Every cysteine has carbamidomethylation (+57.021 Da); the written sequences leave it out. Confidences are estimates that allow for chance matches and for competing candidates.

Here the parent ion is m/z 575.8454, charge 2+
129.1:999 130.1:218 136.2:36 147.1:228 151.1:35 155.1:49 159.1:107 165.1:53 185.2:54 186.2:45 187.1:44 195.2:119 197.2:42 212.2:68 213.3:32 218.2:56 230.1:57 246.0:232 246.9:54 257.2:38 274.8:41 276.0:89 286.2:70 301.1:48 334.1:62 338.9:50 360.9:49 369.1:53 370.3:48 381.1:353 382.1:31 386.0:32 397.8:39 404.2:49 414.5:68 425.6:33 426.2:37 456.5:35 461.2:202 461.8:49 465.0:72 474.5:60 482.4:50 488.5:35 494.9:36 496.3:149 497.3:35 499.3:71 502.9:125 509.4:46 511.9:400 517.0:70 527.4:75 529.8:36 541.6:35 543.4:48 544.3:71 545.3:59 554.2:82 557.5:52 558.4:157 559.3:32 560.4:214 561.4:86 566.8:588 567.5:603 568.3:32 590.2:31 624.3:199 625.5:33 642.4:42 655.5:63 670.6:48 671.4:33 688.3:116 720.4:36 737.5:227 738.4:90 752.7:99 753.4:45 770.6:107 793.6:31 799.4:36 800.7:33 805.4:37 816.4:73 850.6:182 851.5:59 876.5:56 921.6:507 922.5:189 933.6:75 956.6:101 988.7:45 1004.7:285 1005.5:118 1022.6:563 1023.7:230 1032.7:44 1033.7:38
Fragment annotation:
mz,ion
147.1,y1 +K
218.2,y2 +A
381.1,y3 +Y
496.3,y4 +D
624.3,y5 +K
737.5,y6 +I
850.6,y7 +L
921.6,y8 +A
1022.6,y9 +T
511.9,y9^2
230.1,b2 +KT
527.4,b5 +ALI
655.5,b6 +K
770.6,b7 +D
933.6,b8 +Y
1004.7,b9 +A
129.1,y1-H2O
720.4,y6-NH3
212.2,b2-H2O
509.4,b5-H2O
753.4,b7-NH3
502.9,b9^2 or y9-H2O^2
566.8,precursor-H2O^2
136.2,Y immonium
382.1,y3 iso1
497.3,y4 iso1
738.4,y6 iso1
851.5,y7 iso1
922.5,y8 iso1
1005.5,b9 iso1
1023.7,y9 iso1
Candidate: KTALIKDYAK 0.99
Elemental formula: C53H91N13O15; Calculated monoisotopic mass: 1149.6758 Da; Precursor error: +0.4 ppm; Explained intensity: 56%; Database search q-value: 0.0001; Species: Methylorubrum extorquens; Precursor neutral mass: 1149.676 Da; Residues the ladder does not order: none

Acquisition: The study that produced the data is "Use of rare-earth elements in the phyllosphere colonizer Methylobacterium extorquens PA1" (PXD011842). The sample was obtained from Methylorubrum extorquens PA1. The sample: strain: PA1; material: bacterial cells. Proteins were digested with trypsin. Measured on Orbitrap Fusion (HCD). Expect fragment mass errors of up to 0.5 m/z.